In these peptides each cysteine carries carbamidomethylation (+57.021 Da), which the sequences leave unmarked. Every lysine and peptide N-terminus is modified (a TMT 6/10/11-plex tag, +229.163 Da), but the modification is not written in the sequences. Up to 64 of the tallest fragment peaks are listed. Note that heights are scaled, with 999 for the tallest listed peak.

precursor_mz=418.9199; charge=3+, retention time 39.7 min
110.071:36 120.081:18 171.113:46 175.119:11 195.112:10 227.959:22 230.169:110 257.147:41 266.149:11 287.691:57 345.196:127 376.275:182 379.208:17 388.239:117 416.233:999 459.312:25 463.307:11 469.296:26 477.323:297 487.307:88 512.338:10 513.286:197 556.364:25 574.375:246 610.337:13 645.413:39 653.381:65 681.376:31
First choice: DAPPAPTK
Confidence: 0.99
Close rivals: none close
Modifications: only the fixed ones | Elemental formula: C51[13C]8H97N11[15N]2O16 | Calculated monoisotopic mass: 1253.7385 Da | Matched intensity: 89% | Backbone bonds with an ion: 7 of 7 | From protein: Staphylococcal nuclease domain-containing protein 1 (Tudor-SN, Q9W0S7) | Precursor neutral mass: 1253.738 Da | Order not fixed by the main ion series: none
Fragment assignments:
110.071 36 none
120.081 18 none
171.113 46 none
175.119 11 none
195.112 10 int. PP
227.959 22 none
230.169 110 tag ion
257.147 41 none
266.149 11 int. APP
287.691 57 y3²⁺
345.196 127 b1
376.275 182 y1
379.208 17 none
388.239 117 a2
416.233 999 b2
459.312 25 y2-H2O
463.307 11 none
469.296 26 none
477.323 297 y2
487.307 88 none
512.338 10 none
513.286 197 b3
556.364 25 y3-H2O
574.375 246 y3
610.337 13 b4
645.413 39 y4
653.381 65 a5
681.376 31 b5

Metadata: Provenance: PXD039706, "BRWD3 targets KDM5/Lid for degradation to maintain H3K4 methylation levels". The analysed material came from Drosophila melanogaster. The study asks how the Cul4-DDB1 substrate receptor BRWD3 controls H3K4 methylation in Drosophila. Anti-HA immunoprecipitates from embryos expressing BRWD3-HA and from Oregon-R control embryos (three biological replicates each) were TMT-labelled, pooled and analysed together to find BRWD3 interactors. The enzyme used for digestion was trypsin. MS/MS on Orbitrap Fusion, fragmentation by HCD.